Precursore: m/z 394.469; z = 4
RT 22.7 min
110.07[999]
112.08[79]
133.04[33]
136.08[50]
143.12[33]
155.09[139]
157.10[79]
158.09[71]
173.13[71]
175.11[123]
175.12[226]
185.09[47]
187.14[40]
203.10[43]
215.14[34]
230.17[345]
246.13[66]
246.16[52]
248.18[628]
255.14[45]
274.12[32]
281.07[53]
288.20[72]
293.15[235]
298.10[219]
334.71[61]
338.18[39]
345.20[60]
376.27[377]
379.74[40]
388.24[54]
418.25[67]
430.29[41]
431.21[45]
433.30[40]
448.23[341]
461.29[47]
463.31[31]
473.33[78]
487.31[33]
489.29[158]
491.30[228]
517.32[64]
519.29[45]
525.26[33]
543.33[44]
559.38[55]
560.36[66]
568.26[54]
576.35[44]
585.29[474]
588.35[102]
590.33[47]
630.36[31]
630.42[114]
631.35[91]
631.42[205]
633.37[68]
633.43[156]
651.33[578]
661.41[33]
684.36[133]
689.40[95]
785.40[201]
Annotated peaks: 175.12: y1 +R, 288.20: y2 +L, 448.23: y3 +C[Carbamidomethyl], 585.29: y4 +H, 293.15: y4²⁺, 684.36: y5 +V, 785.40: y6 +T, 158.09: y1-NH3, 431.21: y3-NH3, 568.26: y4-NH3, 338.18: internal TVH, 110.07: immonium H, 133.04: immonium C(cam), 230.17: cleaved tag
Candidates:
1) [TMT6plex]-TTTSAVTVHC[Carbamidomethyl]LR - very strong
Modifications: a TMT 6/10/11-plex tag on the N-terminus and carbamidomethylation on C10 | Molecular formula: C63[13C]4H116N19[15N]O21S | Calculated monoisotopic mass: 1573.8449 Da | Explained intensity: 39% | Bond coverage: 6 of 11 | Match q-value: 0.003 | Order taken from the database: T1-V6

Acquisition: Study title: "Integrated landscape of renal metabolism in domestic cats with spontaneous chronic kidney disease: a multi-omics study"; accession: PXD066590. Source organism: Felis catus. Tissue bead-beaten in RIPA, spiked with beta-lactoglobulin, reduced, alkylated, acetone precipitated, trypsin/Lys-C digested, TMT 6-plex labelled, pooled, RP and SCX cleaned; nanoLC-MS/MS on Orbitrap Fusion Lumos, three injections per TMT set. Protein digestion was performed with trypsin. The measurements were made on Orbitrap Fusion Lumos.